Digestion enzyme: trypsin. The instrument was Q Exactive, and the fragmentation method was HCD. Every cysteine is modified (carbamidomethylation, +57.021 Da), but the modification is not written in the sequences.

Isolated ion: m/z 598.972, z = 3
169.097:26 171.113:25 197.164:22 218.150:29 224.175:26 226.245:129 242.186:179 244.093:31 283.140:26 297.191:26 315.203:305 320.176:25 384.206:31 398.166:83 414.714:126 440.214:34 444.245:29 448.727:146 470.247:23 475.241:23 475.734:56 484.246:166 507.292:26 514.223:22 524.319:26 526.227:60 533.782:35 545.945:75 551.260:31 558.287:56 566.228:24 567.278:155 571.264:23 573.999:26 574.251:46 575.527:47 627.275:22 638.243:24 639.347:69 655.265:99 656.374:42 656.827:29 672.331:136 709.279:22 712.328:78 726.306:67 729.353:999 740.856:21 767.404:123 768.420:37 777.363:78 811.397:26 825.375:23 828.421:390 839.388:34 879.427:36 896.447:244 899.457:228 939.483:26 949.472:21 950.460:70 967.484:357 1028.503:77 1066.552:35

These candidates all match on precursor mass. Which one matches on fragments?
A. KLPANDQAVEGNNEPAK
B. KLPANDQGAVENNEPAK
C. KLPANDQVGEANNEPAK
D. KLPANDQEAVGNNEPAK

D - KLPANDQEAVGNNEPAK.

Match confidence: 0.99
Identified fragments:
729.35	y7
828.42	y8
967.48	b9
315.20	y3
896.45	b8
899.46	y9
242.19	b2
484.25	b9++
448.73	b8++
672.33	y6
414.71	y8++
767.40	b7
655.27	PANDQE internal
398.17	PAND internal
712.33	y7-NH3
777.36	y15++
1028.50	y10
950.46	b9-NH3
639.35	b6
526.23	PANDQ internal
475.73	b9-NH3++
558.29	y5
879.43	b8-NH3
1066.55	b10
533.78	b10++
440.21	b8-NH3++
244.09	DQ internal
384.21	b7++
444.25	y4
218.15	y2
507.29	b5-NH3
524.32	b5
283.14	PAN internal
169.10	PA internal
297.19	y3-H2O
224.18	b2-H2O
811.40	y8-NH3
939.48	a9
171.11	AV internal
320.18	b6++
475.24	b9-H2O++
949.47	b9-H2O
740.86	b14++